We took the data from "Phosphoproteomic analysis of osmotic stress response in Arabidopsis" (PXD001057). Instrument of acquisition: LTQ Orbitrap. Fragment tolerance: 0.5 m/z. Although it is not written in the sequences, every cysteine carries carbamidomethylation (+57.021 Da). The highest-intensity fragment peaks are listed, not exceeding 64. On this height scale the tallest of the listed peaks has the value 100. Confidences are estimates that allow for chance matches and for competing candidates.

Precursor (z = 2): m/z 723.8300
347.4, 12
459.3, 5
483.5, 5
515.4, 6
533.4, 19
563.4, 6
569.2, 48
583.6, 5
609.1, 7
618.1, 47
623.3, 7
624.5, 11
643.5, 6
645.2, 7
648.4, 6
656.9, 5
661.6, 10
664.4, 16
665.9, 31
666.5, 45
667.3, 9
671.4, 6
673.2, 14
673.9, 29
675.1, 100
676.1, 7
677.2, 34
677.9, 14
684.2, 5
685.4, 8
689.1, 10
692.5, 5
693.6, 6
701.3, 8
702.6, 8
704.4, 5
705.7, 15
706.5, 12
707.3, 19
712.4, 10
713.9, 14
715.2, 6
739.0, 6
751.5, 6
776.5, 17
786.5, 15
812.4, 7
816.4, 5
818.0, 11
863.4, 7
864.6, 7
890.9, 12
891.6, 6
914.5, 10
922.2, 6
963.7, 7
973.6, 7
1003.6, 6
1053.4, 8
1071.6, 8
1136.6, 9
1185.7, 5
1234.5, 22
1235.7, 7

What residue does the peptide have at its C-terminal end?
That is lysine (K).

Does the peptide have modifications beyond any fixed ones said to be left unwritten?
Yes; phosphorylation on T4.

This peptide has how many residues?
12 residues.

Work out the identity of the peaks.
347.4 y3 +TVK | 533.4 y5 +GE | 661.6 y6 +Q | 776.5 y7 +D | 1071.6 y9 +T[Phospho]N | 1234.5 y10 +Y | 618.1 y10^2 | 671.4 b5 | 786.5 b6 +D | 914.5 b7 +Q | 515.4 y5-H2O | 973.6 y9-H3PO4 | 1136.6 y10-H3PO4 | 569.2 y10-H3PO4^2 | 816.4 b7-H3PO4 | 675.1 p-H3PO4^2

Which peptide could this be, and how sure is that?
  LVYT[Phospho]NDQGETVK: very strong

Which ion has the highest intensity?
What appears at m/z 675.1 is p-H3PO4^2, namely the whole peptide after loss of phosphoric acid.

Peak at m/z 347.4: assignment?
m/z 347.4 is due to y3, that is, the last 3 residues (TVK), charge 1+.

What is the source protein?
Ferredoxin--NADP reductase, leaf isozyme 2, chloroplastic (LFNR2, Q8W493), residues 173 to 184.

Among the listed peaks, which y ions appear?
y3, y5, y6, y7, y9 and y10.